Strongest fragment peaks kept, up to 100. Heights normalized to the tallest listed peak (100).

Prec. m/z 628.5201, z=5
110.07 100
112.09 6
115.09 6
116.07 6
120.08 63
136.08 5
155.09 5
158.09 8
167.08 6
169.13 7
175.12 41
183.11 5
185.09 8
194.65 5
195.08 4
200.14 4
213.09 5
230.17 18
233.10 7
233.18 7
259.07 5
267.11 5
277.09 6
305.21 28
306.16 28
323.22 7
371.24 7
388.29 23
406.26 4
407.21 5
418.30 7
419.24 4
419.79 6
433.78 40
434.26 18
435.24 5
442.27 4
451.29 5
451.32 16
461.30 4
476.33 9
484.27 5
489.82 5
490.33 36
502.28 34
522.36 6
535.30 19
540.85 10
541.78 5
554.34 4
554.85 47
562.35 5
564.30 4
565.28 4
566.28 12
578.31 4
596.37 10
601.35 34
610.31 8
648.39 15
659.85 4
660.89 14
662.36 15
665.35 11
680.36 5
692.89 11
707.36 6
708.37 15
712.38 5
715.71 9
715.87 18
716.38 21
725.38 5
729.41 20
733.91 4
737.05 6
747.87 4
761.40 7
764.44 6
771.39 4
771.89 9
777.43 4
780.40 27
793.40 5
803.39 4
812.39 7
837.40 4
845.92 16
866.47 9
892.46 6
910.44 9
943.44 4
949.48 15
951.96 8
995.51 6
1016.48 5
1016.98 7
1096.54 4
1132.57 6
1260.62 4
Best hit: [TMTpro]-EK[TMTpro]LEM[Oxidation]EMEAARHEHQVM[Oxidation]LMR - 0.65 or [TMTpro]-EK[TMTpro]LEMEM[Oxidation]EAARHEHQVM[Oxidation]LMR - 0.25
Measured neutral mass: 3137.564 Da
Peak identities, taking the likeliest candidate: 110.07 (imm H), 112.09 (imm R-NH3), 158.09 (y1-NH3), 175.12 (y1), 305.21 (intact tag), 306.16 (y2), 406.26 (a1), 419.24 (y3), 433.78 (b2^2), 434.26 (b1), 490.33 (b3^2), 502.28 (y4-CH4SO), 554.85 (b4^2), 566.28 (y4), 601.35 (y5-CH4SO), 665.35 (y5), 692.89 (b6^2), 715.87 (y12-CH4SO^2), 716.38 (y12-CH4SO^2 iso1), 729.41 (y6-CH4SO), 737.05 (b13^3), 747.87 (y12^2), 780.40 (y13-CH4SO^2), 793.40 (y6), 803.39 (y13-H2O^2), 812.39 (y13^2), 866.47 (y7-CH4SO), 995.51 (y8-CH4SO), 1132.57 (y9-CH4SO)

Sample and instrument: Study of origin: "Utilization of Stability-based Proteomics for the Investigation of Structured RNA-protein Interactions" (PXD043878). In terms of species, the sample is from Homo sapiens. The sample: strain: LNCaP; material: nuclear lysate. The digest was prepared with trypsin. Instrument = Orbitrap Exploris 480; fragmentation = HCD.